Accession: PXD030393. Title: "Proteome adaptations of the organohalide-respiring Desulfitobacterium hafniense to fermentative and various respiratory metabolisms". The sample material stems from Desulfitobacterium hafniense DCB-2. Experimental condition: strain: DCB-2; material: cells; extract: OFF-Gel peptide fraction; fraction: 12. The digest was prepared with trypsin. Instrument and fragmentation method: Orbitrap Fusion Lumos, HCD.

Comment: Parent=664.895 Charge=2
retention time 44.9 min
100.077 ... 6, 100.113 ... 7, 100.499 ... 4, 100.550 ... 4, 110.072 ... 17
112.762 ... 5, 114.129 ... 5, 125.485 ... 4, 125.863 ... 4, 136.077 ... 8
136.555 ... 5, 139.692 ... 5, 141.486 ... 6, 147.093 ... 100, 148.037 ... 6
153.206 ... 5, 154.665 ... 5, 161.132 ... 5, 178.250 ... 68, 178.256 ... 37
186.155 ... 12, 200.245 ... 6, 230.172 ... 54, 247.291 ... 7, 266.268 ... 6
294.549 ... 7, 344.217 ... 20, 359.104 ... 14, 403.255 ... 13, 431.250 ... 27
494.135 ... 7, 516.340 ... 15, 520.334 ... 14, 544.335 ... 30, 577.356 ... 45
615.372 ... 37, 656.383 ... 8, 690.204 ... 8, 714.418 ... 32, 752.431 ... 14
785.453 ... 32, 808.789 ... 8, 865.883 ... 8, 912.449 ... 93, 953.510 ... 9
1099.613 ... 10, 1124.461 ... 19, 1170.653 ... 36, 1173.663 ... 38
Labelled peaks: 520.334 y3 +SGK[+229.1629] | 577.356 y4 +G | 714.418 y5 +H | 785.453 y6 +A | 344.217 b1 +[+229.1629]-N | 431.250 b2 +S | 544.335 b3 +I | 615.372 b4 +A | 752.431 b5 +H | 953.510 b8 +GSG | 403.255 a2 | 516.340 a3 | 656.383 prec-NH3++ | 110.072 imm(H) | 230.172 intact tag
Interpretation: [+229.1629]-NSIAHGSGK[+229.1629], 99%
Theoretical neutral mass: 1327.7614 Da
Matched intensity: 39%
Cleavages seen: 7 of 8
Source protein: MAE-28990/MAE-18760-like HEPN domain-containing protein (Dhaf_0644, B8FVS3)
Residues: 181-189